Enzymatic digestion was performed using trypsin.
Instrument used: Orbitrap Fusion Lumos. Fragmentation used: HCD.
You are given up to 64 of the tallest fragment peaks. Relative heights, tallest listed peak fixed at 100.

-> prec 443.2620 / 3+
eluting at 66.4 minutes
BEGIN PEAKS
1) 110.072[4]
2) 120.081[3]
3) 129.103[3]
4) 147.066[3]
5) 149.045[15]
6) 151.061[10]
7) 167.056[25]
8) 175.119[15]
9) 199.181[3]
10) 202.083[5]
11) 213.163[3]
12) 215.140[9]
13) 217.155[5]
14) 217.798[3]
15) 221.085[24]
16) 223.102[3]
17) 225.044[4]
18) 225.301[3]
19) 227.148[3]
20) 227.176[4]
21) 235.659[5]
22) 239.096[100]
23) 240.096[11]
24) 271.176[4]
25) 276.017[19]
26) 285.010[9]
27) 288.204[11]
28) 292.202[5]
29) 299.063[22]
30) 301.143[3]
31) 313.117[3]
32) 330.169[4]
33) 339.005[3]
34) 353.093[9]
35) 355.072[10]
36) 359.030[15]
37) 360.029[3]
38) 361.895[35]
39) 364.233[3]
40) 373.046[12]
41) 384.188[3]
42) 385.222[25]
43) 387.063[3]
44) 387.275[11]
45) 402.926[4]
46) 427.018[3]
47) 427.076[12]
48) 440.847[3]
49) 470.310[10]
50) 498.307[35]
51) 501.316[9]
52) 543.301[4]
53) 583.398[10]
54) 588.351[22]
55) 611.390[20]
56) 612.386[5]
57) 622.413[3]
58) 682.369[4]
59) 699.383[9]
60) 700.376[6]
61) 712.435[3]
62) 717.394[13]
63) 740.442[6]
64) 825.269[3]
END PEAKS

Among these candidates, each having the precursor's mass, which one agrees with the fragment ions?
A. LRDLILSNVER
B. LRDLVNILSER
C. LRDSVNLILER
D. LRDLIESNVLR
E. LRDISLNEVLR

D
The number of matched b and y ions is 5 for A, 3 for B, 2 for C, 10 for D and 5 for E.

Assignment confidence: secure, 99%
Matched peaks:
y1	175.119
y2	288.204
y3	387.275
y4	501.316
y5	588.351
y6	717.394
b3	385.222
b4	498.307
b5	611.390
b6	740.442
y2-17	271.176
y6-18	699.383
y6-17	700.376
a4	470.310
a5	583.398
int. IES	330.169